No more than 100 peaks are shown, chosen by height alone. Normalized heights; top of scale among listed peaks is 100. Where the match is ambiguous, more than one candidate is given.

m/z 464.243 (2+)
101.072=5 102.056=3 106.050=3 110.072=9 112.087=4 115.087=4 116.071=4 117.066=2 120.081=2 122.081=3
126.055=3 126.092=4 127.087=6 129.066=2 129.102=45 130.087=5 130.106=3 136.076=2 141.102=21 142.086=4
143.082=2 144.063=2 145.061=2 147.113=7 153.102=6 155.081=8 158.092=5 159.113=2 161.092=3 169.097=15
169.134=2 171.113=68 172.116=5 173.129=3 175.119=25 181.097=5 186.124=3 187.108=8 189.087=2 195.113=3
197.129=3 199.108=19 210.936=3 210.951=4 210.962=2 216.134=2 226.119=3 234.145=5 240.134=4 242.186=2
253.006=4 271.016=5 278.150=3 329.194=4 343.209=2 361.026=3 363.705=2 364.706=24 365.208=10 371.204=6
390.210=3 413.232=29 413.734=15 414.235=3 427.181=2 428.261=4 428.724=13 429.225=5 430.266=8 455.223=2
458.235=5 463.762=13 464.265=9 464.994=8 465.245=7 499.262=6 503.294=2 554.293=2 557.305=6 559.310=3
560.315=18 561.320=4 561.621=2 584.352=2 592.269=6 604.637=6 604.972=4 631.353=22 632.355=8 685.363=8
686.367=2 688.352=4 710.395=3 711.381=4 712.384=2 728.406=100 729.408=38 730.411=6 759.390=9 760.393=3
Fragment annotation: 102.056 [E immonium] | 129.102 [y1-H2O] | 130.087 [y1-NH3] | 130.106 [y1-H2O 13C] | 141.102 [a2] | 147.113 [y1] | 169.097 [b2] | 216.134 [y2-H2O] | 234.145 [y2] | 240.134 [b3] | 428.724 [y8++] | 429.225 [y8++ 13C] | 430.266 [y4] | 559.310 [y5] | 688.352 [y6] | 759.390 [y7] | 760.393 [y7 13C]
Possible identities: {"APAEEPVSK": "confident"}
Molecular formula: C40H66N10O15
Calculated monoisotopic mass: 926.4709 Da
Bond coverage: 7 of 8
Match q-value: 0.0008
Precursor neutral mass: 926.471 Da
Residues the ladder does not order: P6-V7
Probable second peptide in the scan: TPPAGTQVR/2 at m/z 463.76, with 175.119 [y1] | 199.108 [b2] | 503.294 [y4] | 560.315 [y5] | 631.353 [y6] | 728.406 [y7]

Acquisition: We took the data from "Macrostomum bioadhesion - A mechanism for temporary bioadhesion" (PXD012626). The sample was taken from Macrostomum lignano. The sample: strain: DV1. The peptides come from proteins digested with trypsin. Run on Q Exactive, fragmented with HCD.